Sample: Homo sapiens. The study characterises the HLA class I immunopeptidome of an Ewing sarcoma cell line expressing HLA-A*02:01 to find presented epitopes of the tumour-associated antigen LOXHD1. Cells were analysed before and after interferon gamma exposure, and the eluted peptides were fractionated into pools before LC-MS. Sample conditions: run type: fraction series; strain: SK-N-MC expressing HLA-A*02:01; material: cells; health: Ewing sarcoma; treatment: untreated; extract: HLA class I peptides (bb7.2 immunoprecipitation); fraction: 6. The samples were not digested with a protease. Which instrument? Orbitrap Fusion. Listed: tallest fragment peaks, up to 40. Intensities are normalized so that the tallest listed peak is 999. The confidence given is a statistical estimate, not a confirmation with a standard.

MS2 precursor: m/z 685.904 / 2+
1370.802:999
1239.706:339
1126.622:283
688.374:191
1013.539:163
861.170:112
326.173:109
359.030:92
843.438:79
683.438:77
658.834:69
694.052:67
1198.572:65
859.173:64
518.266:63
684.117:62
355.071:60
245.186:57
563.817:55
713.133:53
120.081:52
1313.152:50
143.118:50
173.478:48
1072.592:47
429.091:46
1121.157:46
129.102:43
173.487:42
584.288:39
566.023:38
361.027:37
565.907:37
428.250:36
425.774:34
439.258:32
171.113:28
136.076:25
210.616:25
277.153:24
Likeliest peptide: AVKEM(+15.99)IPLDLLL
Assignment confidence: firm
Modifications: oxidation on M5
Elemental formula: C63H111N13O18S
Observed mass: 1369.793 Da
Order not shown by the fragments: A1-V2, M5-I6, P7-D9
Interpreted peaks:
1370.802:999 prec
1239.706:339 b11
1126.622:283 b10
688.374:191 b6
1013.539:163 b9
861.170:112 unassigned
326.173:109 internal PLD
359.030:92 unassigned
843.438:79 unassigned
683.438:77 y6
658.834:69 unassigned
694.052:67 unassigned
1198.572:65 unassigned
859.173:64 unassigned
518.266:63 internal KEM(+15.99)I
684.117:62 unassigned
355.071:60 unassigned
245.186:57 y2
563.817:55 b10^2
713.133:53 unassigned
120.081:52 unassigned
1313.152:50 unassigned
143.118:50 a2
173.478:48 unassigned
1072.592:47 y9
429.091:46 unassigned
1121.157:46 unassigned
129.102:43 unassigned
173.487:42 unassigned
584.288:39 unassigned
566.023:38 unassigned
361.027:37 unassigned
565.907:37 unassigned
428.250:36 b4
425.774:34 unassigned
439.258:32 internal IPLD
171.113:28 b2
136.076:25 unassigned
210.616:25 unassigned
277.153:24 unassigned